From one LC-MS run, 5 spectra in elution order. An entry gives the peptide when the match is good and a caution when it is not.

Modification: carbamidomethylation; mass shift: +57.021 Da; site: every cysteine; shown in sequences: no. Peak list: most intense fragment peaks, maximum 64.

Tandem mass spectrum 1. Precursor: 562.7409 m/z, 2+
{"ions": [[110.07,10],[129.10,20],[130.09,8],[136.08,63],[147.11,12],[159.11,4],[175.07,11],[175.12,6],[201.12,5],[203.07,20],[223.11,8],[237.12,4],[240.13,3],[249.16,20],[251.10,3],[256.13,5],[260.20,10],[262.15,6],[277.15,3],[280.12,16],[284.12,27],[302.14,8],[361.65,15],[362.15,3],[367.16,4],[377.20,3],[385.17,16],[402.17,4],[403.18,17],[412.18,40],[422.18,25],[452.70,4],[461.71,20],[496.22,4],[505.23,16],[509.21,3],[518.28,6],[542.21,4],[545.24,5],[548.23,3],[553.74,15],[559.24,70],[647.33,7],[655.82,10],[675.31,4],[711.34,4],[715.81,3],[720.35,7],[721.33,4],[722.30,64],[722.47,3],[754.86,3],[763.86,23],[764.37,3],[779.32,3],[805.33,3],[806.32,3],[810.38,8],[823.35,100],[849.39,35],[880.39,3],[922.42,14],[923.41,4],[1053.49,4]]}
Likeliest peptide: DSVTYHCSR
Assignment confidence: almost certain, 99%
Explained peaks:
m/z 175.12: y1
m/z 262.15: y2
m/z 422.18: y3
m/z 559.24: y4
m/z 280.12: y4++
m/z 722.30: y5
m/z 361.65: y5++
m/z 823.35: y6
m/z 412.18: y6++
m/z 922.42: y7
m/z 461.71: y7++
m/z 505.23: y8++
m/z 203.07: b2
m/z 302.14: b3
m/z 403.18: b4
m/z 542.21: y4-NH3
m/z 805.33: y6-H2O
m/z 806.32: y6-NH3
m/z 452.70: y7-H2O++
m/z 496.22: y8-H2O++
m/z 284.12: b3-H2O
m/z 385.17: b4-H2O
m/z 548.23: b5-H2O
m/z 175.07: a2
m/z 553.74: precursor-H2O++
m/z 201.12: VT internal
m/z 402.17: TYH internal
m/z 110.07: imm(H)
m/z 136.08: imm(Y)

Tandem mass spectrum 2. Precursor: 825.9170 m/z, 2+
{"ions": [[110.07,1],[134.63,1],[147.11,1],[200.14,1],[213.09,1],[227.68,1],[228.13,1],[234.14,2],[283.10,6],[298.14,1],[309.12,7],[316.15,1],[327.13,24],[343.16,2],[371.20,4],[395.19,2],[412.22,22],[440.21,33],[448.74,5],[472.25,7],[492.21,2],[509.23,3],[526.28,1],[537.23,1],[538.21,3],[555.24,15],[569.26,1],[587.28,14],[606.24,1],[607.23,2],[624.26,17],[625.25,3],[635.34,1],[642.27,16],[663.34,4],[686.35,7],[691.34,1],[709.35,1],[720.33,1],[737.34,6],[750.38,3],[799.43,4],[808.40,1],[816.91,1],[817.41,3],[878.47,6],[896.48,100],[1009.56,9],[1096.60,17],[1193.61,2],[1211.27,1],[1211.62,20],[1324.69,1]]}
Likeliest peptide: (pyro)-ETNLDSLPLVDTHSK
Assignment confidence: more likely than not, 75%
Explained peaks:
m/z 147.11: y1
m/z 234.14: y2
m/z 371.20: y3
m/z 472.25: y4
m/z 587.28: y5
m/z 686.35: y6
m/z 799.43: y7
m/z 896.48: y8
m/z 448.74: y8++
m/z 1009.56: y9
m/z 1096.60: y10
m/z 1211.62: y11
m/z 213.09: b2
m/z 327.13: b3
m/z 440.21: b4
m/z 555.24: b5
m/z 642.27: b6
m/z 709.35: b13++
m/z 569.26: y5-H2O
m/z 878.47: y8-H2O
m/z 1193.61: y11-H2O
m/z 309.12: b3-H2O
m/z 537.23: b5-H2O
m/z 538.21: b5-NH3
m/z 624.26: b6-H2O
m/z 737.34: b7-H2O
m/z 412.22: a4
m/z 816.91: precursor-H2O++
m/z 200.14: NL-CO internal
m/z 228.13: NL internal
m/z 298.14: LDS-H2O internal
m/z 316.15: LDS internal
m/z 343.16: NLD internal
m/z 663.34: PLVDTH internal
m/z 110.07: imm(H)

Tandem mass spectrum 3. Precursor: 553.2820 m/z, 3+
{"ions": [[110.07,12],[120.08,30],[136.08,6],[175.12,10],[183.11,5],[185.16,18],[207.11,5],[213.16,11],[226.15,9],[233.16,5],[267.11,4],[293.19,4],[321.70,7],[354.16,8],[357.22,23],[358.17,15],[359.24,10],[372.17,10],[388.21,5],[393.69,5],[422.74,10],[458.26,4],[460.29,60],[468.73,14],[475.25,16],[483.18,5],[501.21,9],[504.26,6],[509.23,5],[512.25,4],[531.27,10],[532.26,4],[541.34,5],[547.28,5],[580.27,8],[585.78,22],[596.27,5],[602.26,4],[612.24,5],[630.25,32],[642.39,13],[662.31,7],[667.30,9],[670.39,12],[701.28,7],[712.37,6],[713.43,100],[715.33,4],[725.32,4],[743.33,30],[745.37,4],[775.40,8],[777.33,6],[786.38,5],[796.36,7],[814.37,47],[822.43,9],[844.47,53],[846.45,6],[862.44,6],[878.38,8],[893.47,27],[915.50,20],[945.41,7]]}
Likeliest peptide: FSHEEIAMAT(-h2o)VTALR
Assignment confidence: more likely than not, 75%
Other possibilities: FSHEEIAMATVT(-h2o)ALR, less likely, 5%
Explained peaks for the first candidate:
m/z 175.12: y1
m/z 359.24: y3
m/z 460.29: y4
m/z 642.39: y6
m/z 321.70: y6++
m/z 713.43: y7
m/z 357.22: y7++
m/z 844.47: y8
m/z 422.74: y8++
m/z 915.50: y9
m/z 458.26: y9++
m/z 712.37: y13++
m/z 475.25: y13+++
m/z 504.26: y14+++
m/z 372.17: b3
m/z 501.21: b4
m/z 630.25: b5
m/z 743.33: b6
m/z 814.37: b7
m/z 945.41: b8
m/z 541.34: y5-H2O
m/z 354.16: b3-H2O
m/z 612.24: b5-H2O
m/z 725.32: b6-H2O
m/z 796.36: b7-H2O
m/z 207.11: a2
m/z 602.26: a5
m/z 786.38: a7
m/z 547.28: precursor-H2O+++
m/z 183.11: T(-h2o)V internal
m/z 267.11: HE internal
m/z 483.18: SHEE internal
m/z 509.23: HEEI internal
m/z 110.07: imm(H)
m/z 120.08: imm(F)

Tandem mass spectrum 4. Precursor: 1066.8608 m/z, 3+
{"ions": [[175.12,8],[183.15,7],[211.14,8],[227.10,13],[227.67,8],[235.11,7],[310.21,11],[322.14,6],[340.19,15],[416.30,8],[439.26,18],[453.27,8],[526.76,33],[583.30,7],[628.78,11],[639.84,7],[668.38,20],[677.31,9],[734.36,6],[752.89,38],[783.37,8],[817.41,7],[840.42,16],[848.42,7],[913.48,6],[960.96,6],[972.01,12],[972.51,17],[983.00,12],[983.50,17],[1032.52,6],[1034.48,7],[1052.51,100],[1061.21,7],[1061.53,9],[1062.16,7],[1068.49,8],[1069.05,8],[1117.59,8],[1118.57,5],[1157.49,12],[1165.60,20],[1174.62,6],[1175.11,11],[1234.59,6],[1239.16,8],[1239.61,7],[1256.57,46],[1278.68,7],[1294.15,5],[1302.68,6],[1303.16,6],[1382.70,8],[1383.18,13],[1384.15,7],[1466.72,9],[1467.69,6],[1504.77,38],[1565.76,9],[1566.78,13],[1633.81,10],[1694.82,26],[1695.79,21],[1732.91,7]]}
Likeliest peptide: unknown

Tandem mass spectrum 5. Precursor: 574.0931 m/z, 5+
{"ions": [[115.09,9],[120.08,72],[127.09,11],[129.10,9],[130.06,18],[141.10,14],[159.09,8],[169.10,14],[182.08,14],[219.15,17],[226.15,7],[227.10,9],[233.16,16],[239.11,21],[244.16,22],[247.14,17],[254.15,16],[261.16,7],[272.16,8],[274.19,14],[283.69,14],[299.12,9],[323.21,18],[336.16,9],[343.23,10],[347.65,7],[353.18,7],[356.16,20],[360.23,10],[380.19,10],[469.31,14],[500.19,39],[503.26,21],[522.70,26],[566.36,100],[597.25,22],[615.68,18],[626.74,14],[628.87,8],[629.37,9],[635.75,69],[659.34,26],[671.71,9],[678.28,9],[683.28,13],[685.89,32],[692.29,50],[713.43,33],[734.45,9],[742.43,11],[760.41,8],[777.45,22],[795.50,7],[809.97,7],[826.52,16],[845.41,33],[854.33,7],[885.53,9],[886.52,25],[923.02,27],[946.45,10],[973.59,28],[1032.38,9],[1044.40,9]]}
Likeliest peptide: THTCPPCPAPELLGGPSVFLFPPKPK and a sodium ion in place of a proton (+21.982 Da), position not fixed by the fragments
Assignment confidence: highly likely, 90%
Explained peaks:
m/z 244.16: y2
m/z 469.31: y4
m/z 566.36: y5
m/z 283.69: y5++
m/z 713.43: y6
m/z 826.52: y7
m/z 973.59: y8
m/z 628.87: y11++
m/z 685.89: y13++
m/z 742.43: y14++
m/z 923.02: y17++
m/z 615.68: y17+++
m/z 671.71: y19+++
m/z 239.11: b2
m/z 500.19: b4
m/z 597.25: b5
m/z 299.12: b5++
m/z 347.65: b6++
m/z 854.33: b7
m/z 635.75: b11++
m/z 692.29: b12++
m/z 129.10: y1-H2O
m/z 226.15: y2-H2O
m/z 626.74: b11-H2O++
m/z 683.28: b12-H2O++
m/z 141.10: PA-CO internal
m/z 169.10: PA internal
m/z 219.15: VF-CO internal
m/z 233.16: FL-CO internal
m/z 247.14: VF internal
m/z 261.16: FL internal
m/z 323.21: PPK internal
m/z 360.23: VFL internal
m/z 120.08: imm(F)
m/z 629.37: y11++ iso1

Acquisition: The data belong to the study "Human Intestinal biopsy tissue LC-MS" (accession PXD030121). The sample was taken from Homo sapiens. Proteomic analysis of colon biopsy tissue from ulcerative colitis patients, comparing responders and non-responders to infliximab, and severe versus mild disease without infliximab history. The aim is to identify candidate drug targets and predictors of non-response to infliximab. Sample details: material: colon biopsy tissue; clinical group: severe ulcerative colitis; treatment: none (no infliximab history). Peptides were produced with trypsin as the protease. Recorded with HCD fragmentation (instrument: Orbitrap Exploris 480).